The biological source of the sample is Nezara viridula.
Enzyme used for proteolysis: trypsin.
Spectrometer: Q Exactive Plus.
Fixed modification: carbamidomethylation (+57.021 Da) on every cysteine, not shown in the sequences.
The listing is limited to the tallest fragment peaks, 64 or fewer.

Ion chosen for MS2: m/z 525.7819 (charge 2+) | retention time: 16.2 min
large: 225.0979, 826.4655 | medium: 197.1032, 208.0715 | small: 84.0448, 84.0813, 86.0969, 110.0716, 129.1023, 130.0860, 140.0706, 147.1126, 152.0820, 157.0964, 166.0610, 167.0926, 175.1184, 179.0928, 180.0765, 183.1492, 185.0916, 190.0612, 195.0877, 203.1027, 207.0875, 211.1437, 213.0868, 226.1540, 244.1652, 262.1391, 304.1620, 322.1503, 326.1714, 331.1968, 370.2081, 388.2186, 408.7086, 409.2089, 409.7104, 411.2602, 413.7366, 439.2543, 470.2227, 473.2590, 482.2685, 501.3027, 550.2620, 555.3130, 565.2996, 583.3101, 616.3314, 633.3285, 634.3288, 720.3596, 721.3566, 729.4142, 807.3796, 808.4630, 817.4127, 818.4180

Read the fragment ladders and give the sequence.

The 2+ precursor at m/z 525.7819 corresponds to a neutral mass of 1049.549 Da.

y series (read from the C-terminus; start 19.018, water plus a proton):
y1 147.1126: +128.0948 = K
y2 244.1652: +97.0526 = P
y3 331.1968: +87.0316 = S
y4 388.2186: +57.0218 = G
y5 501.3027: +113.0841 = L/I
y6 616.3314: +115.0287 = D
y7 729.4142: +113.0828 = L/I
y8 826.4655: +97.0513 = P
Going from the last y ion to the whole peptide (MH+): 224.09 = a gap, perhaps H + S

b series (read from the N-terminus; start 1.007, a proton):
b2 225.0979: +224.0906 = a gap, perhaps H + S
b3 322.1503: +97.0524 = P
b5 550.2620: +228.1117 = a gap, perhaps D + L/I, or E + V, or M + P
b7 720.3596: +170.0976 = a gap, perhaps A + V, or G + L/I
Difference between MH+ less water and the last b ion: 312.19 = possibly R + R

So far the sequence reads <gap 224.0906>PLDLGSPK, with masses in place of the unread parts. L is written for L/I.

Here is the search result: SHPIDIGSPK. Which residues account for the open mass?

224.0906 = SH (calculated 224.091)
Total: 1049.551 Da calculated, 1049.549 Da from the precursor.

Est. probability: 99%
Fragment ions: 225.0979 b2, 826.4655 y8, 197.1032 a2, 244.1652 y2, 501.3027 y5, 86.0969 Imm-L/I, 808.4630 y8-H2O, 583.3101 int PIDIGS, 413.7366 y8^2, 129.1023 y1-H2O, 616.3314 y6, 207.0875 b2-H2O, 110.0716 Imm-H, 326.1714 int PID, 388.2186 y4, 147.1126 y1, 331.1968 y3, 185.0916 int SP, 183.1492 int PI-CO, 84.0813 Imm-K-NH3, 729.4142 y7, 720.3596 b7, 226.1540 y2-H2O, 482.2685 y9^2, 473.2590 y9-H2O^2, 370.2081 y4-H2O, 211.1437 int PI, 550.2620 b5, 439.2543 int PIDI, 157.0964 int SP-CO, 322.1503 b3, 130.0860 y1-NH3